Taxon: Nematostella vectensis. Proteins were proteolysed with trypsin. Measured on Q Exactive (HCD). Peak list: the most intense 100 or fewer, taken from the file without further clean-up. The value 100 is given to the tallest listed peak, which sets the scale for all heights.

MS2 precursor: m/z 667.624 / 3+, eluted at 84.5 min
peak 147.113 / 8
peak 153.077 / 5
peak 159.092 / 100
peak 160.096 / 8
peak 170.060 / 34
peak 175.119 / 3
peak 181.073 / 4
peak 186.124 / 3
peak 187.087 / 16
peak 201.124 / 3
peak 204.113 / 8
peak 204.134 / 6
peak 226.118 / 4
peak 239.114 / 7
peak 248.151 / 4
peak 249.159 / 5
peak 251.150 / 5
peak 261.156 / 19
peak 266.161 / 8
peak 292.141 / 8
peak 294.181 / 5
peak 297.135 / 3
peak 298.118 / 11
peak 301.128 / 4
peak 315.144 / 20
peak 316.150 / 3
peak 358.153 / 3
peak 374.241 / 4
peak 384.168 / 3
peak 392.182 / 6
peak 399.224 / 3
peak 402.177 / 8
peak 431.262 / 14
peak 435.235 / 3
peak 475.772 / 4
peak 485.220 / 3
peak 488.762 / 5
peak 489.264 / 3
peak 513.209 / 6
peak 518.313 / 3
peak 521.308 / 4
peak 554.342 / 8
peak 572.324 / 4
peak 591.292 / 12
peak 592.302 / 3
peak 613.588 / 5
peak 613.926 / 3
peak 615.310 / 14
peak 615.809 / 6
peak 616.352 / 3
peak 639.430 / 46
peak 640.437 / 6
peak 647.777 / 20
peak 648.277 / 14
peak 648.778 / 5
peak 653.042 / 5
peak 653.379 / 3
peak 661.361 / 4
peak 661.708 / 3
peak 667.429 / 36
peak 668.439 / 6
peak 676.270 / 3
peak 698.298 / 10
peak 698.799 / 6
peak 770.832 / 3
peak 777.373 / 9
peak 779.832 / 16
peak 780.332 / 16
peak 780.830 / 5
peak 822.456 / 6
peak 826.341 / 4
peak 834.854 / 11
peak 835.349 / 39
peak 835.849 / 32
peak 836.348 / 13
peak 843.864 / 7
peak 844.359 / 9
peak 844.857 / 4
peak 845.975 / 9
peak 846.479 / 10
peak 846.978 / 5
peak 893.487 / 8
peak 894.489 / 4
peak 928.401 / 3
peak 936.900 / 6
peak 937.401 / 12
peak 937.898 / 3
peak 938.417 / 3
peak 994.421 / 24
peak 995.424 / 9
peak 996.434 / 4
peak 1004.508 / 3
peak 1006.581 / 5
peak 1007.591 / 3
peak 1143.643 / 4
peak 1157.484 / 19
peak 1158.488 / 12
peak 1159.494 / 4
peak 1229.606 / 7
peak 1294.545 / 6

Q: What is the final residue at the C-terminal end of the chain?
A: Lysine, K.

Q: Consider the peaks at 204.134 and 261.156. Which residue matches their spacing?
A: Gap of 57.022 observed, consistent with residue mass 57.021 for glycine (G).

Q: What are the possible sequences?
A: GAWQYTHYGC(+57.02)WC(+57.02)GLGGK, 99%

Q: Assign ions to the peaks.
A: 159.092 imm. W, 835.349 y14-17^2, 835.849 y14-17^2 13C, 994.421 y9, 315.144 b3, 647.777 y11^2, 261.156 y3, 1157.484 y10, 780.332 y13^2 13C, 779.832 y13^2, 648.277 y11^2 13C, 431.262 y5, 836.348 y14-17^2 13C2, 1158.488 y10 13C, 591.292 y6, 937.401 y8, 834.854 y14-18^2, 698.298 y12^2, 995.424 y9 13C, 777.373 y7, 844.359 y14^2 13C, 402.177 int. YTH, 160.096 imm. W 13C, 147.113 y1, 239.114 int. TH, 843.864 y14^2, 204.134 y2, 698.799 y12^2 13C, 1294.545 y11, 936.900 y15^2, 780.830 y13^2 13C2, 648.778 y11^2 13C2, 1159.494 y10 13C2, 996.434 y9 13C2, 374.241 y4, 301.128 int. HY, 844.857 y14^2 13C2, 316.150 b3 13C, 186.124 y2-18, 297.135 b3-18, 384.168 int. YTH-18, 358.153 int. HYG, 770.832 y13-18^2

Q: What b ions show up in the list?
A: b3.